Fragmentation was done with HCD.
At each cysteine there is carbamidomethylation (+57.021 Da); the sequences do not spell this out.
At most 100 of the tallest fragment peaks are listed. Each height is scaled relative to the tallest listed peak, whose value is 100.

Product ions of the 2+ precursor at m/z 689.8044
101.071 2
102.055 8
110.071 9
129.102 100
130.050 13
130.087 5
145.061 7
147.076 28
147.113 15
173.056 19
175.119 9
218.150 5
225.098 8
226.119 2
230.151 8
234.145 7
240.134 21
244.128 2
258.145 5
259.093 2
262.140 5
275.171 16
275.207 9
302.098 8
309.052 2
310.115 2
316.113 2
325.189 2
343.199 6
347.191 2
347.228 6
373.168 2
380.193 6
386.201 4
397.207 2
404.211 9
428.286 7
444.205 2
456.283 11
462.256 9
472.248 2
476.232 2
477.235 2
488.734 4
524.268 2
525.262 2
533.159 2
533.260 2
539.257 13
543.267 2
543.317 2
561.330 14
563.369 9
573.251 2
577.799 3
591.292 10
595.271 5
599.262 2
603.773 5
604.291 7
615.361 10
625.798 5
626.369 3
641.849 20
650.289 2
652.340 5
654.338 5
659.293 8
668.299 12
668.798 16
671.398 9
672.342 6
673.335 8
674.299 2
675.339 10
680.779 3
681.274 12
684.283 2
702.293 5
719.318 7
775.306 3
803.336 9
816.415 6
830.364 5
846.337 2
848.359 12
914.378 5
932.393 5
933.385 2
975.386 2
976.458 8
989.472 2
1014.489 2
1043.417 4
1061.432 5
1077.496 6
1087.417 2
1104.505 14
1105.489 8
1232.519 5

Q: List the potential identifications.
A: [Carbamyl]-EETKEDAEEKQ
How sure: 99%
Next best: nothing close

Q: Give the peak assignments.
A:
ion	m/z
imm(Q)	101.071
imm(E)	102.055
y1-NH3	130.050
a1	145.061
y1	147.076
b1	173.056
y2-NH3	258.145
y2	275.171
b2	302.098
int(EDA)	316.113
int(KED)	373.168
y3-H2O	386.201
y3	404.211
int(KEDA)	444.205
y8^2	488.734
y4	533.260
y9^2	539.257
y10-NH3^2	595.271
y10^2	603.773
y5	604.291
y6-NH3	702.293
y6	719.318
b6	775.306
y7-H2O	830.364
b7	846.337
y7	848.359
b8	975.386
y8	976.458
y9	1077.496
b9-NH3	1087.417
b10	1232.519

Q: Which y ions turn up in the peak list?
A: y1, y2, y3, y4, y5, y6, y7, y8, y9 and y10.

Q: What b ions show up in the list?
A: b1, b2, b6, b7, b8 and b10.

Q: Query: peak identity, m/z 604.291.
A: m/z 604.291 is labelled y5, which refers to the last 5 residues (AEEKQ), charge 1+.